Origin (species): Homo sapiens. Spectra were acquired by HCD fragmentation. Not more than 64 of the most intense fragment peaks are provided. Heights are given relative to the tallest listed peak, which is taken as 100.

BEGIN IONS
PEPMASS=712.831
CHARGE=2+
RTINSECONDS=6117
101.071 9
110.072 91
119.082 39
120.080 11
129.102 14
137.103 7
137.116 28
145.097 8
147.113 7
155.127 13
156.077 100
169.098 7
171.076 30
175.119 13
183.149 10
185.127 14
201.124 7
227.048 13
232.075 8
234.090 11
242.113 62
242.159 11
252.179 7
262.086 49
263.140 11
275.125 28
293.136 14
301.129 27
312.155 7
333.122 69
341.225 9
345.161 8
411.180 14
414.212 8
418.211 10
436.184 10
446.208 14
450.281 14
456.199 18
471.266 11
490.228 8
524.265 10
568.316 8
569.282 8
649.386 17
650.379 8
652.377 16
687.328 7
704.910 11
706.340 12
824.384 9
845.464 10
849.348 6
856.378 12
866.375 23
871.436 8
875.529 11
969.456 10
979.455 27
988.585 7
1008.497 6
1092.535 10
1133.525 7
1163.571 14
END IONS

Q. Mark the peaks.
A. 156.077: y1; 293.136: y2; 456.199: y3; 569.282: y4; 706.340: y5; 866.375: y6; 979.455: y7; 490.228: y7 2+; 1092.535: y8; 1163.571: y9; 262.086: b2; 333.122: b3; 446.208: b4; 856.378: b7; 969.456: b8; 275.125: y2-H2O; 234.090: a2; 418.211: a4; 185.127: internal AI; 232.075: internal C[Carbamidomethyl]A; 301.129: internal YH; 345.161: internal C[Carbamidomethyl]AI; 411.180: internal LC[Carbamidomethyl]H; 414.212: internal HIY; 524.265: internal ILC[Carbamidomethyl]H; 110.072: immonium H

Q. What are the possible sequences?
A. TC[Carbamidomethyl]AILC[Carbamidomethyl]HIYHH, 99%

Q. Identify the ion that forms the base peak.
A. Identity of m/z 156.077: y1 - the last residue (H), charge 1+.

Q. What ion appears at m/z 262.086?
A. m/z 262.086 is assigned as b2, that is, the first 2 residues (TC), charge 1+.

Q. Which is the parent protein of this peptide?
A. Eukaryotic translation initiation factor 3 subunit C-like protein (EIF3CL, B5ME19), residues 567 to 577; number of other genes with the same peptide: 1.

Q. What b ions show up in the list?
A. b2, b3, b4, b7 and b8.